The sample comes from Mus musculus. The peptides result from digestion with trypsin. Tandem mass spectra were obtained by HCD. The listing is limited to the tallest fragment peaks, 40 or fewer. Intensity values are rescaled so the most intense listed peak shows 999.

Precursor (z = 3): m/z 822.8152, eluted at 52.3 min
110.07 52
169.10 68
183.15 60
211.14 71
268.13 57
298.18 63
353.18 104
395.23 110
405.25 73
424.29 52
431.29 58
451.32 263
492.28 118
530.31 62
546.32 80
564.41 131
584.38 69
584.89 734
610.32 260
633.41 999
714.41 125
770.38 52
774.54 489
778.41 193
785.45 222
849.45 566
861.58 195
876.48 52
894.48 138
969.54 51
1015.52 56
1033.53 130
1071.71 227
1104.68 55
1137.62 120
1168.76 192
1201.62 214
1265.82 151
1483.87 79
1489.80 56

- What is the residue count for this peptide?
  Residues: 19.

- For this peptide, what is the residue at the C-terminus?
  Lysine [K].

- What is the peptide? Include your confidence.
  {"[+304.2071]-M[+15.9949]ASPAAPSPAPPPISPIIK[+304.2071]": "confident"}

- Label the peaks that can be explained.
  451.32: y1
564.41: y2
774.54: y4
861.58: y5
431.29: y5++
1071.71: y7
1168.76: y8
584.89: y8++
1265.82: y9
633.41: y9++
610.32: b3
778.41: b5
849.45: b6
1033.53: b8
1201.62: b10
546.32: b3-CH4SO
714.41: b5-CH4SO
785.45: b6-CH4SO
969.54: b8-CH4SO
1015.52: b8-H2O
1137.62: b10-CH4SO
169.10: internal PA
183.15: internal PI-CO
211.14: internal PI
298.18: internal PIS
353.18: internal APSP
395.23: internal PPIS
405.25: internal PPPI
492.28: internal PPPIS

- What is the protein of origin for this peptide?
  Cdc42 effector protein 1 (Cdc42ep1, Q91W92), residues 99 to 117.